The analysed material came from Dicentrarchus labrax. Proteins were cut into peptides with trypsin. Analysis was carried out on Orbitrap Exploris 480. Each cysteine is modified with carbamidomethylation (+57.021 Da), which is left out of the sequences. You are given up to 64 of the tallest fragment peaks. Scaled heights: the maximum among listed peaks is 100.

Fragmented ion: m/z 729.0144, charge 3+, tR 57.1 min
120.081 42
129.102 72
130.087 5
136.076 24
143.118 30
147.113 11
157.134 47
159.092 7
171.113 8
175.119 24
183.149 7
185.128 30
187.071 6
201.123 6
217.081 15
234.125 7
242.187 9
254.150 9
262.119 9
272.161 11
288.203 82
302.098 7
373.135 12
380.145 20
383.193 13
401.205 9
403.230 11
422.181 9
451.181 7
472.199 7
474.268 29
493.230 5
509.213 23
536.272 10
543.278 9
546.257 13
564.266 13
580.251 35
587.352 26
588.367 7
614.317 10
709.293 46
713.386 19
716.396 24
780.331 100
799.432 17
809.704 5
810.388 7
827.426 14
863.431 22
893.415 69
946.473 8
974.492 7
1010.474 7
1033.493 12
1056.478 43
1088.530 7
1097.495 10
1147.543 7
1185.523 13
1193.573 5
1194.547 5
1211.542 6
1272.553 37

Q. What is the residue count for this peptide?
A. The peptide has 19 residues.

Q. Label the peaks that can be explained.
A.
* 288.20 = y2
* 120.08 = F immonium
* 474.27 = y4
* 587.35 = y5
* 716.40 = y6
* 175.12 = y1
* 863.43 = y7
* 713.39 = b7
* 799.43 = a8
* 827.43 = b8
* 373.14 = int DADA
* 1033.49 = y9-CH4SO
* 403.23 = y3
* 614.32 = b6
* 1097.50 = y9
* 242.19 = b2
* 543.28 = b5
* 946.47 = y8-CH4SO
* 974.49 = b9
* 1010.47 = y8
* 1147.54 = y10-CH4SO
* 302.10 = int DAD
* 1088.53 = b10
* 1211.54 = y10

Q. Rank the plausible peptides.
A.
1) LKDADAVNFNSM(+15.99)M(+15.99)EIADLR | very strong
Probable co-eluting peptide: ALSEYLAEASSCR [z=2] - b2 185.13, b3 272.16, b4 401.21, y3 422.18, y4 509.21, b5 564.27, y5 580.25, y6 709.29, y7 780.33, y8 893.42, y9 1056.48, y10 1185.52, y11 1272.55